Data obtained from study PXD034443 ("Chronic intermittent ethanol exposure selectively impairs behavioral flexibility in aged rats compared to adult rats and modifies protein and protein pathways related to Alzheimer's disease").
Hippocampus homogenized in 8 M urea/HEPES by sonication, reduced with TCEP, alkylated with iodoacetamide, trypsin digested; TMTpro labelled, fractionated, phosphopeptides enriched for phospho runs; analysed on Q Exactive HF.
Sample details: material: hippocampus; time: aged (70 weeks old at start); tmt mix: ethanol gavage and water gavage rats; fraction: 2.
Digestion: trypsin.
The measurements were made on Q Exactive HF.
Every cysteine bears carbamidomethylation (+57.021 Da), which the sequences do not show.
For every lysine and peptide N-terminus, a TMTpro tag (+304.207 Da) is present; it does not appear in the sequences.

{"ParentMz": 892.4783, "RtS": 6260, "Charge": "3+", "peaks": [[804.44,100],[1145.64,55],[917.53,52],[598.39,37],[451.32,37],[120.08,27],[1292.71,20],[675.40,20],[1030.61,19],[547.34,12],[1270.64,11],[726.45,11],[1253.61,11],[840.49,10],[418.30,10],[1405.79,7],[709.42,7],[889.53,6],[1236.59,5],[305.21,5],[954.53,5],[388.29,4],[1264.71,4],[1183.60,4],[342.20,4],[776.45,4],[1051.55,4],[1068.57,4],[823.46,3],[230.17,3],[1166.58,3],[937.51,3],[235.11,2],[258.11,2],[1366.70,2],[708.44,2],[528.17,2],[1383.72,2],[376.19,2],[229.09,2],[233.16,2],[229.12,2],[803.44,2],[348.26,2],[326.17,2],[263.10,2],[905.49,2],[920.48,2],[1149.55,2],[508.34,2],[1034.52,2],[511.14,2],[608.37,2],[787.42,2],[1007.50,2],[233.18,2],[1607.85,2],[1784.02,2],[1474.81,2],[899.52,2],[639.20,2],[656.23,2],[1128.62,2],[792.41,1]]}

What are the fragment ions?
451.32 (y_1 +K), 598.39 (y_2 +F), 726.45 (y_3 +Q), 840.49 (y_4 +N), 954.53 (y_5 +N), 1068.57 (y_6 +N), 1183.60 (y_7 +D), 1270.64 (y_8 +S), 1383.72 (y_9 +I), 418.30 (b_1 +L), 547.34 (b_2 +E), 675.40 (b_3 +Q), 804.44 (b_4 +E), 917.53 (b_5 +I), 1030.61 (b_6 +L), 1145.64 (b_7 +D), 1292.71 (b_8 +F), 1405.79 (b_9 +I), 1607.85 (b_11 +SD), 708.44 (y_3-H2O), 709.42 (y_3-NH3), 823.46 (y_4-NH3), 937.51 (y_5-NH3), 1051.55 (y_6-NH3), 1166.58 (y_7-NH3), 1253.61 (y_8-NH3), 1366.70 (y_9-NH3), 787.42 (b_4-NH3), 899.52 (b_5-H2O), 1128.62 (b_7-NH3), 1474.81 (b_10-H2O), 776.45 (a_4), 889.53 (a_5), 1264.71 (a_8), 229.09 (internal-NN), 229.12 (internal-LD), 235.11 (internal-DF-CO), 258.11 (internal-EQ), 263.10 (internal-DF), 342.20 (internal-ILD), 376.19 (internal-LDF), 120.08 (F immonium), 305.21 (tag ion)

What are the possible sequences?
LEQEILDFISDNNNQFK, probability 99%